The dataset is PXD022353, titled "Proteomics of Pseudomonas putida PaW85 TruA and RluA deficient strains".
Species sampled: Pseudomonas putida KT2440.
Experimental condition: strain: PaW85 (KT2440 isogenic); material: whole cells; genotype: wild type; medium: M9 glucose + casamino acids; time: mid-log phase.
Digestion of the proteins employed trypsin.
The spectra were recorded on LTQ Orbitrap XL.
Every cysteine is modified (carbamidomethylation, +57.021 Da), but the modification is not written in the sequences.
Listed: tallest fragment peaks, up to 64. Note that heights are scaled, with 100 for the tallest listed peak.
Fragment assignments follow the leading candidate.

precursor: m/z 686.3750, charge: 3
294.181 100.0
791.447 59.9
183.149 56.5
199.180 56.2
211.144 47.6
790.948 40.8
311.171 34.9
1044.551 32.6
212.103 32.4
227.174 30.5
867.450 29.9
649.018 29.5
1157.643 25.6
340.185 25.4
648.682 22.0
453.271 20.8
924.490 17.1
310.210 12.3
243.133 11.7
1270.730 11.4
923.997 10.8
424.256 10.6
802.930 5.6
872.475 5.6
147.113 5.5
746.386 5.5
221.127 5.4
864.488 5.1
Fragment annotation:
mz,ion
147.113,y1
294.181,y2
864.488,y7
746.386,y13 2+
802.930,y14 2+
867.450,y15 2+
923.997,y16 2+
648.682,y17 3+
211.144,b2
453.271,b4
183.149,a2
340.185,internal PLE
649.018,y17 3+ isotope
Shortlist:
1) IPLELVDVADQLKDVDFK (confidence 0.90)
Modifications: none | Monoisotopic mass: 2056.1092 Da | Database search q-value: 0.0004 | Protein match: Aspartate--tRNA(Asp/Asn) ligase (aspS, Q88NJ4) | Position in protein: 291-308 | Organism: Pseudomonas putida | Order taken from the database: V6-Q11, L12-D16